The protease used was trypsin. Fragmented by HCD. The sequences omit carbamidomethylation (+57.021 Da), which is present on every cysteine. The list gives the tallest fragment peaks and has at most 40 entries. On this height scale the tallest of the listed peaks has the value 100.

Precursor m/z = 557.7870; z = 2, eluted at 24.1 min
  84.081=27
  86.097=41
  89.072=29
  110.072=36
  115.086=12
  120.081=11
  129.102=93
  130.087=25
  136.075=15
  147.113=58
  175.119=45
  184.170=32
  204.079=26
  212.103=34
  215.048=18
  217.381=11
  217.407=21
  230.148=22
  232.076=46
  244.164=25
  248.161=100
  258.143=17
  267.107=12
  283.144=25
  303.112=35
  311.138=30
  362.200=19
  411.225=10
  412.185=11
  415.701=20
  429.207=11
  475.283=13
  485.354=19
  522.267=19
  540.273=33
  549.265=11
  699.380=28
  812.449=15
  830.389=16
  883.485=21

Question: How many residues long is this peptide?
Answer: Residues: 10.

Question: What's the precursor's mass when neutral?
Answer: 1113.559 Da. Working: subtract the proton mass 1.00728 from the m/z, then multiply by 2.

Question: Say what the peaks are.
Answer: 147.113 = y1 +K; 248.161 = y2 +T; 362.200 = y3 +N; 475.283 = y4 +I; 699.380 = y6 +SH; 812.449 = y7 +L; 883.485 = y8 +A; 522.267 = y9^2 +C; 232.076 = b2 +AC; 303.112 = b3 +A; 129.102 = y1-18; 130.087 = y1-17; 230.148 = y2-18; 204.079 = a2; 549.265 = prec-17^2; 84.081 = immonium K-17; 86.097 = immonium L/I; 110.072 = immonium H

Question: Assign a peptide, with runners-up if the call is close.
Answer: ACALSHINTK (secure, 99%)

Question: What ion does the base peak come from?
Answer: For m/z 248.161, the assignment is y2: the last 2 residues (TK), charge 1+.